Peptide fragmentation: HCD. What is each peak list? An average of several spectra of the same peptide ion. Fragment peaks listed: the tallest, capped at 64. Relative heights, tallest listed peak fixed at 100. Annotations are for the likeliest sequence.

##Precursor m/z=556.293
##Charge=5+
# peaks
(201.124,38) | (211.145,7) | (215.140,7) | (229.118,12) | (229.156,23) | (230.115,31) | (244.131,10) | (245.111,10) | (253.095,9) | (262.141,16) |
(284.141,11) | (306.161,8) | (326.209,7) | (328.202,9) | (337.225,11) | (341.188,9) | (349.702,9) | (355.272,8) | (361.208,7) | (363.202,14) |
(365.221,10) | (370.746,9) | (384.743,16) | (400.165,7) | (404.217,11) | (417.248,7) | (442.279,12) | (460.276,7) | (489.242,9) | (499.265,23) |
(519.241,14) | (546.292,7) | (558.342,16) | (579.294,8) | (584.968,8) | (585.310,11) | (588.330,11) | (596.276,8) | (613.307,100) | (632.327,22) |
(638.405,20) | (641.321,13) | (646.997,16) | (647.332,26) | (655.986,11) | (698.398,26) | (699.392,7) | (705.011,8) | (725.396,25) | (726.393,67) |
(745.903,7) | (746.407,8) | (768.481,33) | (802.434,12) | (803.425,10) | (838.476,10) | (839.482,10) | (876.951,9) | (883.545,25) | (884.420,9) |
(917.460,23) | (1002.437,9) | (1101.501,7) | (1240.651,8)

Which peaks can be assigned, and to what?
262.141 is y2 | 361.208 is y3 | 460.276 is y4 | 588.330 is y5 | 725.396 is y6 | 363.202 is y6++ | 838.476 is y7 | 1240.651 is y11 | 745.903 is y13++ | 803.425 is y14++ | 876.951 is y15++ | 584.968 is y15+++ | 646.997 is y16+++ | 499.265 is b4 | 613.307 is b5 | 726.393 is b6 | 839.482 is b7 | 647.332 is b16+++ | 244.131 is y2-H2O | 245.111 is y2-NH3 | 596.276 is b5-NH3 | 585.310 is a5 | 698.398 is a6 | 201.124 is internal-LS | 229.118 is internal-LD | 253.095 is internal-DH | 400.165 is internal-FDH | 699.392 is a6 iso1 | 746.407 is y13++ iso1

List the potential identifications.
* NRLDNIIWFDHLSTDVIHQVVDK (confident)

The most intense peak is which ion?
It is b5 at m/z 613.307: the first 5 residues (NRLDN), charge 1+.

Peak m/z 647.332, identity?
The ion at m/z 647.332 is b16+++, corresponding to the first 16 residues (NRLDNIIWFDHLSTDV), charge 3+.

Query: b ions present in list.
b4, b5, b6, b7 and b16.